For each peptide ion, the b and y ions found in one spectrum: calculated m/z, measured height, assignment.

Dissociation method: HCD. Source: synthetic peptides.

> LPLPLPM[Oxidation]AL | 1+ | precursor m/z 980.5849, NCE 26
```
203.139 (1) y2+
211.144 (48) b2+
324.228 (87) b3+
350.174 (9) y3+
421.281 (120) b4+
447.227 (999) y4+
534.365 (461) b5+
560.311 (22) y5+
631.418 (16) b6+
657.364 (931) y6+
770.448 (92) y7+
778.453 (42) b7+
849.490 (84) b8+
867.501 (69) y8+
```

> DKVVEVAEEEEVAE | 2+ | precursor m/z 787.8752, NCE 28
```
148.060 (529) y1+
219.098 (999) y2+
244.129 (79) b2+
318.166 (96) y3+
343.198 (76) b3+
435.732 (16) b8++
442.266 (229) b4+
447.209 (44) y4+
500.253 (46) b9++
564.775 (118) b10++
571.309 (202) b5+
576.251 (18) y5+
629.296 (319) b11++
670.377 (425) b6+
678.830 (71) b12++
705.294 (22) y6+
714.349 (43) b13++
741.414 (176) b7+
834.336 (17) y7+
870.457 (167) b8+
905.373 (30) y8+
999.499 (174) b9+
1128.542 (251) b10+
1257.584 (814) b11+
1356.653 (294) b12+
1427.690 (43) b13+
```

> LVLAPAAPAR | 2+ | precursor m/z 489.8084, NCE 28
```
175.119 (20) y1+
213.160 (435) b2+
291.672 (434) y6++
326.244 (331) b3+
327.190 (30) y7++
343.209 (26) y3+
397.281 (92) b4+
414.246 (35) y4+
485.283 (36) y5+
582.336 (999) y6+
653.373 (238) y7+
766.457 (404) y8+
```

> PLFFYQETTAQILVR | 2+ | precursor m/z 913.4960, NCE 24
```
175.119 (271) y1+
211.144 (697) b2+
274.187 (175) y2+
358.213 (897) b3+
387.271 (359) y3+
500.355 (207) y4+
505.281 (516) b4+
579.828 (28) y10++
628.414 (258) y5+
661.359 (84) y11++
668.344 (414) b5+
699.451 (329) y6+
734.893 (30) y12++
796.403 (295) b6+
800.499 (364) y7+
808.428 (177) y13++
864.970 (43) y14++
901.547 (770) y8+
925.445 (294) b7+
1026.493 (112) b8+
1030.589 (792) y9+
1127.541 (51) b9+
1158.648 (999) y10+
1198.578 (52) b10+
1321.711 (935) y11+
1326.636 (98) b11+
1439.721 (101) b12+
1468.779 (598) y12+
1552.805 (52) b13+
1615.848 (329) y13+
1651.873 (54) b14+
1728.932 (17) y14+
```

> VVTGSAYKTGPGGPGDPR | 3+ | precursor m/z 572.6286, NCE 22
```
175.119 (6) y1+
199.144 (375) b2+
271.140 (18) y5++
272.172 (753) y2+
299.651 (7) y6++
300.192 (78) b3+
357.213 (17) b4+
376.688 (18) y8++
405.199 (8) y9++
444.245 (18) b5+
455.723 (4) y10++
515.282 (22) b6+
519.770 (19) y11++
531.285 (4) b11++
541.273 (26) y5+
588.306 (4) b13++
598.294 (6) y6+
601.302 (82) y12++
636.820 (80) y13++
636.833 (80) b14++
655.316 (9) y7+
678.346 (14) b7+
680.336 (86) y14++
708.847 (213) y15++
722.857 (122) b16++
752.369 (17) y8+
759.371 (999) y16++
808.905 (36) y17++
907.488 (6) b9+
910.438 (9) y10+
964.510 (13) b10+
1175.605 (7) b13+
```

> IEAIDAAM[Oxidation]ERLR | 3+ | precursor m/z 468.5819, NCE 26
```
175.119 (15) y1+
222.656 (2) y3++
243.134 (240) b2+
288.203 (3) y2+
314.171 (58) b3+
360.695 (2) y5++
396.213 (10) y6++
427.255 (3) b4+
431.732 (115) y7++
444.304 (9) y3+
489.245 (153) y8++
542.282 (2) b5+
545.787 (150) y9++
581.306 (999) y10++
645.827 (499) y11++
960.434 (6) b9+
1116.535 (2) b10+
```

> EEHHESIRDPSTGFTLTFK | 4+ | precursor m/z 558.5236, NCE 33
```
147.113 (304) y1+
254.660 (35) y4++
259.092 (18) b2+
267.109 (40) b4++
294.181 (433) y2+
305.184 (95) y5++
378.504 (27) b9+++
378.718 (68) y6++
395.229 (745) y3+
396.151 (104) b3+
439.865 (26) b11+++
492.555 (26) b13+++
508.313 (547) y4+
533.210 (70) b4+
567.252 (175) b9++
575.261 (21) b15+++
609.361 (999) y5+
612.648 (46) y16+++
615.779 (66) b10++
658.334 (107) y17+++
659.295 (218) b11++
709.818 (38) b12++
738.329 (510) b13++
756.429 (256) y6+
785.417 (70) y14++
811.863 (119) b14++
813.451 (322) y7+
849.938 (38) y15++
862.387 (66) b15++
914.498 (89) y8+
1133.497 (36) b9+
```

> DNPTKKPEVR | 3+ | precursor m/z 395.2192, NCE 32
```
175.119 (267) y1+
230.077 (129) b2+
250.645 (92) y4++
274.187 (125) y2+
378.740 (119) y6++
429.264 (281) y7++
477.790 (448) y8++
500.283 (999) y4+
628.378 (262) y5+
756.473 (158) y6+
857.520 (115) y7+
```

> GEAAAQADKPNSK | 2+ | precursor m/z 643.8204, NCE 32
```
147.113 (143) y1+
187.071 (583) b2+
234.145 (112) y2+
258.108 (999) b3+
329.146 (393) b4+
348.188 (48) y3+
400.183 (243) b5+
444.233 (113) y8++
445.241 (764) y4+
479.751 (275) y9++
515.270 (307) y10++
528.241 (150) b6+
550.788 (438) y11++
573.336 (439) y5+
599.278 (58) b7+
615.310 (64) y12++
688.362 (278) y6+
759.400 (637) y7+
887.458 (382) y8+
958.495 (601) y9+
1029.532 (190) y10+
1100.569 (128) y11+
```